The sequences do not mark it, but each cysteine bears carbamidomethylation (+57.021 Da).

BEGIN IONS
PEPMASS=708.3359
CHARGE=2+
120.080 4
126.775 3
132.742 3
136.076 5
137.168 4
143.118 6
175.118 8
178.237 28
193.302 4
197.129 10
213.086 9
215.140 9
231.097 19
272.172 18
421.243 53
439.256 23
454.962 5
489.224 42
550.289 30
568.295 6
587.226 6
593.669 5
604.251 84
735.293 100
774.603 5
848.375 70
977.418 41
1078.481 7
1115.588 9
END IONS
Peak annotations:
  421.243 b4-H2O+
  439.256 b4+
  550.289 b5-H2O+
  568.295 b5+
  848.375 y7+
  977.418 y8+
Proposed peptides:
1. LPDIEDNNTQEK (prob. 60%)
Measured neutral mass: 1414.657 Da

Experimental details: The study covers Spodoptera frugiperda and Trichoplusia ni. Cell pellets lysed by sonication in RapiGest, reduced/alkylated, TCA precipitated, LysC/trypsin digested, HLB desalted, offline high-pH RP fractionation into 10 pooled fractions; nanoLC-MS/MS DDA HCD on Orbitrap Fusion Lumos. Conditions of this sample: strain: High Five; material: cells; extract: tryptic peptides, high pH reversed-phase prefractionated; method: MaxQuant Andromeda peak list, HCD FTMS. Enzyme used for proteolysis: trypsin. The software merged each recognised isotope cluster into one peak at charge 1.